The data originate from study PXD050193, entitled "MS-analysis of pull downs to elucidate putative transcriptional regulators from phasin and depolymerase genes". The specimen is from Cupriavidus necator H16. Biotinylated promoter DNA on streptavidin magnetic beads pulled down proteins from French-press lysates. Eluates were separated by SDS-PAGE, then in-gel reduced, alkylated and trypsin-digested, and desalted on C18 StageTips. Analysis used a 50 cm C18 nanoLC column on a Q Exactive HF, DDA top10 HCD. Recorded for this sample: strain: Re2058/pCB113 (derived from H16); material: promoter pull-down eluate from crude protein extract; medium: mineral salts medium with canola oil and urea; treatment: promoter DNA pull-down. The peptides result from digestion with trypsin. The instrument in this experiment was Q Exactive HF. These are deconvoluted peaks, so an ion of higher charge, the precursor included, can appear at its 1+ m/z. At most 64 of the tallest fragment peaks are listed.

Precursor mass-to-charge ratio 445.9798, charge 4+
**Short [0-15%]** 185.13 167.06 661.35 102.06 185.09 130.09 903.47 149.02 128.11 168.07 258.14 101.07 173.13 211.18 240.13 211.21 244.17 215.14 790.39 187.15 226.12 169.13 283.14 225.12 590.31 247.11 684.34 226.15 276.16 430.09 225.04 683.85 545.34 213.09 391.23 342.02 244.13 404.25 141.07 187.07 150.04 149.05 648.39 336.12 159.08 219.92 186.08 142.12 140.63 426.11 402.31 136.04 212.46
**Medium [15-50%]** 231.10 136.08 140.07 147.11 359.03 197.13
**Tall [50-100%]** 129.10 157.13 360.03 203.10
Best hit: ALTEYGDKLEAGEKEK, probability 99%
PTMs: none
Calculated monoisotopic mass: 1779.8891 Da
Explained intensity: 43%
Cleavages seen: 9 of 15
Precursor neutral mass: 1779.890 Da
Order not fixed by the main ion series: A1-L2, T3-E4, Y5-K8, G12-E13
Annotated peaks: 147.11 [y1 +K], 276.16 [y2 +E], 404.25 [y3 +K], 590.31 [y5 +GE], 661.35 [y6 +A], 790.39 [y7 +E], 903.47 [y8 +L], 683.85 [y12^2], 185.13 [b2 +AL], 129.10 [y1-18], 130.09 [y1-17], 258.14 [y2-18], 157.13 [a2], 336.12 [internal YGD], 102.06 [immonium E], 136.08 [immonium Y]